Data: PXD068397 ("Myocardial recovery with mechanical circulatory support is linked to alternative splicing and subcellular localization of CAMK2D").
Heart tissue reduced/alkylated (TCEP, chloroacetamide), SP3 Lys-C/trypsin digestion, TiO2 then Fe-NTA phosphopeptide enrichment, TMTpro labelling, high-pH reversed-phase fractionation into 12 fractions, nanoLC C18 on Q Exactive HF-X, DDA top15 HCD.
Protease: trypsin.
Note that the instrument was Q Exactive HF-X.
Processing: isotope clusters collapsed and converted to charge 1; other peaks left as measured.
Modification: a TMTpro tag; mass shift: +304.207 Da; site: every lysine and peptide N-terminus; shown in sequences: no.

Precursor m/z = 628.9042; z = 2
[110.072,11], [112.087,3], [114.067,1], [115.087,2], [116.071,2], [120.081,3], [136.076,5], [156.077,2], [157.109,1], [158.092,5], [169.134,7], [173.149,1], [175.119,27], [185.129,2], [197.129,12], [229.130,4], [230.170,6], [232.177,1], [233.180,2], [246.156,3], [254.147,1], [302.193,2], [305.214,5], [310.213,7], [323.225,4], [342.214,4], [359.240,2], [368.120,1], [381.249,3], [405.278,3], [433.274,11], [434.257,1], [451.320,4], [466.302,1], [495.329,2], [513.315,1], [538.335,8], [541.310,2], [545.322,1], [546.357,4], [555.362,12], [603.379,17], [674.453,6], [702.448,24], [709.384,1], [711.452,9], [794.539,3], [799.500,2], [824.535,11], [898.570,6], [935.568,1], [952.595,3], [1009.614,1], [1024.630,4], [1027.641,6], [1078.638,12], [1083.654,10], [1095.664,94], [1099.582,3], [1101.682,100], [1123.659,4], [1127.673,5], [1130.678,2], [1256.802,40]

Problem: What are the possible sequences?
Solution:
1. QLGVPVIAR (0.99)

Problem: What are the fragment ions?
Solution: {"1256.802": "parent", "175.119": "y1", "702.448": "b4", "603.379": "b3", "555.362": "y5", "433.274": "b1", "824.535": "y8", "711.452": "y7", "538.335": "y5-NH3", "310.213": "internal PVI", "674.453": "a4", "898.570": "b6", "305.214": "whole tag", "158.092": "y1-NH3", "342.214": "y3-NH3", "229.130": "y2-NH3", "546.357": "b2", "405.278": "a1", "381.249": "internal PVIA", "246.156": "y2", "112.087": "imm R-NH3", "359.240": "y3", "799.500": "b5", "157.109": "y1-H2O"}